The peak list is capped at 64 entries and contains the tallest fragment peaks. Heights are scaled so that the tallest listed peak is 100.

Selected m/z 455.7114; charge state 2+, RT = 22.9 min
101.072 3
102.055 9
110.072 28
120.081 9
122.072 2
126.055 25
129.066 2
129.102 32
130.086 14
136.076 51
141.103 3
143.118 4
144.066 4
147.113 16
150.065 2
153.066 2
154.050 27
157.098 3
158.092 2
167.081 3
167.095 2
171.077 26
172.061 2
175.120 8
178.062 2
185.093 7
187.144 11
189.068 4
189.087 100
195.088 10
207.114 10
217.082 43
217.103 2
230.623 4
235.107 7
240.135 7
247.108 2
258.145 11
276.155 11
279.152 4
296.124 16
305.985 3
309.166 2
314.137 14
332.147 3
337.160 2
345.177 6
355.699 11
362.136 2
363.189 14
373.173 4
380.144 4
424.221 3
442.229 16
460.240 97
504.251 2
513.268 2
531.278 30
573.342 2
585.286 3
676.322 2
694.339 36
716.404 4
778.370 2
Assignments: 147.11 y1 +K; 276.16 y2 +E; 363.19 y3 +S; 460.24 y4 +P; 230.62 y4²⁺; 531.28 y5 +A; 694.34 y6 +Y; 217.08 b2 +SE; 380.14 b3 +Y; 129.10 y1-H2O; 130.09 y1-NH3; 258.15 y2-H2O; 345.18 y3-H2O; 442.23 y4-H2O; 513.27 y5-H2O; 362.14 b3-H2O; 189.09 a2; 157.10 int(PS-CO); 167.08 int(PS-H2O); 185.09 int(PS); 207.11 int(YA-CO); 235.11 int(YA); 296.12 int(PSE-H2O); 314.14 int(PSE); 102.06 immonium E; 136.08 immonium Y
Peptide call: SEYAPSEK - 99%
PTMs: none
Elemental formula: C39H59N9O16
Monoisotopic mass: 909.4080 Da
Mass error: +0.3 ppm
Matched intensity: 70%
Source protein: Phytanoyl-CoA dioxygenase, peroxisomal (PHYH, O14832)
Taxon: Homo sapiens
Precursor neutral mass: 909.408 Da
Order not fixed by the main ion series: S1-E2

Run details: Sample: Homo sapiens. Sample conditions: run type: fraction series; material: kidney cortex biopsy, pooled; fraction: gel slice 16. Enzymatic digestion was performed using trypsin. MS instrument: Q Exactive HF.